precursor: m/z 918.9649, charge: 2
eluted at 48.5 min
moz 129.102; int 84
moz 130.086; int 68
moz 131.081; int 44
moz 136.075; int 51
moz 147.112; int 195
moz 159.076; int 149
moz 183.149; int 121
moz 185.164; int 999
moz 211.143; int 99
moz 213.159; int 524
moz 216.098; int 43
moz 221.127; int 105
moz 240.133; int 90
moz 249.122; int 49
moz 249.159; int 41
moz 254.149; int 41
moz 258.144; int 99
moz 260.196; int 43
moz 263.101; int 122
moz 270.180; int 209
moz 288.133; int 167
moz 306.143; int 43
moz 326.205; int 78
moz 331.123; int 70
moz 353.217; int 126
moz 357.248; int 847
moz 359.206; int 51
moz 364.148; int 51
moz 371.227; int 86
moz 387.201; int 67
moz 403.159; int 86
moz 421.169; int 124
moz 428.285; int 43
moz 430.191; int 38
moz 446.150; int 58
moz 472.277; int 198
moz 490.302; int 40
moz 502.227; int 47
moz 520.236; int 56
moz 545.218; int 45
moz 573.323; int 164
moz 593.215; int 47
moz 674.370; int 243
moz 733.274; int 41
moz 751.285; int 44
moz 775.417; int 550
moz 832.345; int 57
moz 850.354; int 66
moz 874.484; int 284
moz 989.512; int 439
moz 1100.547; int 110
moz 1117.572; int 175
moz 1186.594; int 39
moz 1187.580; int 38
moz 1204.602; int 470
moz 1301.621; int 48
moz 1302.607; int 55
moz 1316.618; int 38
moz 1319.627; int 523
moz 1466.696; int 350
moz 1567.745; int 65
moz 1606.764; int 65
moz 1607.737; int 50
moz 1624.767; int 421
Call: IVGTFDSQDVTTTDPIK (0.99)
Modifications: none
Chemical formula: C80H129N19O30
Calculated mass: 1835.9153 Da
Matched intensity: 91%
Bond coverage: 15 of 16
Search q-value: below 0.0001
Protein: Uncharacterized protein (PTTT1_LOCUS23007, A0A8J9S702)
Location: 38-54
Taxon: Phaeodactylum tricornutum
Labelled peaks: a2 at 185.164 | y3 at 357.248 | y7 at 775.417 | b2 at 213.159 | y12 at 1319.627 | y11 at 1204.602 | y9 at 989.512 | y15 at 1624.767 | y13 at 1466.696 | y8 at 874.484 | y6 at 674.370 | b3 at 270.180 | y4 at 472.277 | y1 at 147.112 | y10 at 1117.572 | GTF-H2O internal at 288.133 | y5 at 573.323 | GT internal at 159.076 | b4-H2O at 353.217 | GTFD internal at 421.169 | FD internal at 263.101 | PI-CO internal at 183.149 | y10-NH3 at 1100.547 | TF-CO internal at 221.127 | VGT internal at 258.144 | PI internal at 211.143 | VGT-H2O internal at 240.133 | b4 at 371.227 | y1-H2O at 129.102 | DSQ internal at 331.123 | y1-NH3 at 130.086 | y14 at 1567.745 | y15-H2O at 1606.764 | DSQD internal at 446.150 | y12-NH3 at 1302.607 | TFD internal at 364.148 | y15-NH3 at 1607.737 | TF internal at 249.122 | y12-H2O at 1301.621 | GT-CO internal at 131.081 | SQ internal at 216.098 | GTF internal at 306.143 | y2 at 260.196 | y11-H2O at 1186.594 | SQDV internal at 430.191 | y11-NH3 at 1187.580

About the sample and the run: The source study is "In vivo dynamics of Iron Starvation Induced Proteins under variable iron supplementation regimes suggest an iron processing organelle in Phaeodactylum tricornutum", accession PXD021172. Origin (species): Phaeodactylum tricornutum. Cleaved with trypsin. The spectra were recorded on Q Exactive Plus.